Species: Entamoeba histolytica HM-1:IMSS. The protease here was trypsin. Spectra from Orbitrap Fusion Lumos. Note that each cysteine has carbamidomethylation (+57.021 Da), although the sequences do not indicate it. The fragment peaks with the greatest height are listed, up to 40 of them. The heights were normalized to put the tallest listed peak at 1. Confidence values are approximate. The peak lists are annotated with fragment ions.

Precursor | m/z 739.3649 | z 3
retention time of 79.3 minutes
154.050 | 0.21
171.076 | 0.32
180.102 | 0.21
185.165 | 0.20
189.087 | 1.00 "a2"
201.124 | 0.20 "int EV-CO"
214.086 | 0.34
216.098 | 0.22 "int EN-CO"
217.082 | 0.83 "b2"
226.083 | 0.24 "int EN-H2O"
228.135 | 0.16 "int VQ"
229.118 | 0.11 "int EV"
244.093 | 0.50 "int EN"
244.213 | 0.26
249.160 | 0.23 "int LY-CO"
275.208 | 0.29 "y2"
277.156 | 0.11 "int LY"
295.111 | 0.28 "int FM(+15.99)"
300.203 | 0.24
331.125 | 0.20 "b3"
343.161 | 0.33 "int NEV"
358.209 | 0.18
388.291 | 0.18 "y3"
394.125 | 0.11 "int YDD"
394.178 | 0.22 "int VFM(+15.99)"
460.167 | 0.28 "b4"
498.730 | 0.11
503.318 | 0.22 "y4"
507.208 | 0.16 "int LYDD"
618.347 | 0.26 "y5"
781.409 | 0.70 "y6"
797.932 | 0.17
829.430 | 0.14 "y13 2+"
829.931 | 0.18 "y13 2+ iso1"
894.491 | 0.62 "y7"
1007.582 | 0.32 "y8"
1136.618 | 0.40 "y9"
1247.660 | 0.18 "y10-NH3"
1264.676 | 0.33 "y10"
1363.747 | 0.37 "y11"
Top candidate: SENEVFM(+15.99)VQEILYDDIKK [99%]
Mods: oxidation on M7 | Calculated monoisotopic mass: 2215.0719 Da | Error: +0.5 ppm | Intensity explained: 81% | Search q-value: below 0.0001 | Taxon: Entamoeba histolytica | Order not shown by the fragments: S1-E2, F6-M7